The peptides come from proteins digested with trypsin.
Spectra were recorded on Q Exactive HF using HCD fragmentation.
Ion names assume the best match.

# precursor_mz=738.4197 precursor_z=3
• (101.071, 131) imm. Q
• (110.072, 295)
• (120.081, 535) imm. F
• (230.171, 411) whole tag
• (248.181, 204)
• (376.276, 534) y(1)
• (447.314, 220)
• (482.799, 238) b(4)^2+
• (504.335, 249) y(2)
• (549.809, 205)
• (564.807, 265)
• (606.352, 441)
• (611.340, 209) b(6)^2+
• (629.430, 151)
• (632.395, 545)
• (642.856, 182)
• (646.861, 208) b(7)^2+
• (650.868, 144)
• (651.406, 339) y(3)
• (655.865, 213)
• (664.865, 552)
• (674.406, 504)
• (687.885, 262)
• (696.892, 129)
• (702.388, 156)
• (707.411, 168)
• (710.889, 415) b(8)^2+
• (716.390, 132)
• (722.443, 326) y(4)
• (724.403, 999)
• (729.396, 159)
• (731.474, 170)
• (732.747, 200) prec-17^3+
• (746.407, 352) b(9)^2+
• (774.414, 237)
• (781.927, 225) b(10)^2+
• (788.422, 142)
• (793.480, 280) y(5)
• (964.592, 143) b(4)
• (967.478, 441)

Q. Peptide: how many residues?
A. Peptide length = 13 residues.

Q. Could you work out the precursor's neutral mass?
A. 2212.237 Da = 3 × (m/z − 1.00728).

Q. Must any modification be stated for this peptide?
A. Yes, report a TMT 6/10/11-plex tag on the N-terminus, a TMT 6/10/11-plex tag on K1, carbamidomethylation on C6 and a TMT 6/10/11-plex tag on K13.

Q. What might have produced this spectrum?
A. (tmt)-K(tmt)EFTPC(cam)AQAAFQK(tmt), probability 99%

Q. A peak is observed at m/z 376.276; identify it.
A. The peak at m/z 376.276 is the ion y(1), which here means the last residue (K), charge 1+.

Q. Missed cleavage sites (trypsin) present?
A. The sequence shows 1: after K1.